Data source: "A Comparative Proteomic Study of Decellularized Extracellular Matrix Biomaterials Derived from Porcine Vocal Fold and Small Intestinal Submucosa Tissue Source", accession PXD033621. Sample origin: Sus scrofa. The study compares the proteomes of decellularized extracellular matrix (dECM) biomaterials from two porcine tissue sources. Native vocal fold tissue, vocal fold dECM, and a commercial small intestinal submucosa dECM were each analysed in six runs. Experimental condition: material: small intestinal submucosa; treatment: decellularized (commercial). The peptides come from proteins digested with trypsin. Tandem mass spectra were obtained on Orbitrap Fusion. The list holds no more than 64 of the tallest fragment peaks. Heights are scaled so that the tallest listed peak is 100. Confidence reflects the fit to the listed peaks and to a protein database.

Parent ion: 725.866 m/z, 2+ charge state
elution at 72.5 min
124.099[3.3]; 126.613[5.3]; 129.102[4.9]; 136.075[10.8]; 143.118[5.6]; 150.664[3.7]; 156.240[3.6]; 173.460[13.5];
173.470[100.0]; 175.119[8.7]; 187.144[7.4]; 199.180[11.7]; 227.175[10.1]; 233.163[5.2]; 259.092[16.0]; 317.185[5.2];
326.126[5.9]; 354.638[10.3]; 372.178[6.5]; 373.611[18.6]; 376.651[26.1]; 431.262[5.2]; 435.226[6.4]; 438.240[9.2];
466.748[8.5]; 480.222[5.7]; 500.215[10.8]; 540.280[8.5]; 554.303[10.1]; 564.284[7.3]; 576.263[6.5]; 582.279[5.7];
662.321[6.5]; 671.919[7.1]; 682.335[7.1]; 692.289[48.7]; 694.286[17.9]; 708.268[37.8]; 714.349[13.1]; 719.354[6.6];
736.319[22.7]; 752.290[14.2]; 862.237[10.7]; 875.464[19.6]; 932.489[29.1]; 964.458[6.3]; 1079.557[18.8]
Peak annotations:
875.464  y7
438.240  y7 2+
932.489  y8 +G
466.748  y8 2+
1079.557  y9 +F
540.280  y9 2+
259.092  b2 +EE
372.178  b3 +I
576.263  b5 +FG
129.102  y1-H2O
ID: EEIFGP[Oxidation]VQQIM[Oxidation]K
Chance of being right: 25%
Measured neutral mass: 1449.717 Da